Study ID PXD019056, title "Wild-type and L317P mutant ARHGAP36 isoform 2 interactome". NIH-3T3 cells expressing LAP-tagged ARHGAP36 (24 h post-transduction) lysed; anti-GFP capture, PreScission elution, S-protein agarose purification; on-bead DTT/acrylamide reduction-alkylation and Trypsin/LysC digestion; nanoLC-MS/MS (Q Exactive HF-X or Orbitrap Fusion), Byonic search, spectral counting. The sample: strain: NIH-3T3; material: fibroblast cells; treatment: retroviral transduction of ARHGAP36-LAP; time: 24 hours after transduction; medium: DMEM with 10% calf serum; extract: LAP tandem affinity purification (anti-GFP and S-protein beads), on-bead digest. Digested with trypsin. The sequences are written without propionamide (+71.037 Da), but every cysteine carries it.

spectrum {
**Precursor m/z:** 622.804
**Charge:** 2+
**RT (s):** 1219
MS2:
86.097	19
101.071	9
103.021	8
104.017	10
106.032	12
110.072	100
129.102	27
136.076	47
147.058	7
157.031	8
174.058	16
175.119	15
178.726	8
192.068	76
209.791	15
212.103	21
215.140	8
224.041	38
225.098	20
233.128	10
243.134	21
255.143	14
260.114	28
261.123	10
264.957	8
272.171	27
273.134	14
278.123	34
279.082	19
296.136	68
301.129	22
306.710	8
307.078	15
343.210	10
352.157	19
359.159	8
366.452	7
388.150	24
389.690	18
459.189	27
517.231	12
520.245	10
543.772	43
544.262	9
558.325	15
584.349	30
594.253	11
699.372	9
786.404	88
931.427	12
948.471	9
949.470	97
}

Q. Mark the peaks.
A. y1 +R at 175.119 | y2 +P at 272.171 | y3 +A at 343.210 | y5 +QL at 584.349 | y6 +D at 699.372 | y7 +S at 786.404 | y8 +Y at 949.470 | y9++ +H at 543.772 | b3 +ASH at 296.136 | y2-NH3 at 255.143 | b3-H2O at 278.123 | int. SH at 225.098 | int. HY-CO at 273.134 | int. HY at 301.129 | immonium L/I at 86.097 | immonium Q at 101.071 | immonium H at 110.072 | immonium Y at 136.076

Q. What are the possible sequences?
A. ASHYSDQLAPR
Probability correct: 0.99

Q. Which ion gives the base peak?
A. m/z 110.072 is due to immonium H, that is, the immonium ion of histidine.

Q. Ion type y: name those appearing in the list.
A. y1, y2, y3, y5, y6, y7, y8 and y9.

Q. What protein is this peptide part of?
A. Protein transport protein Sec16A (Sec16a, E9QAT4), residues 1241 to 1251.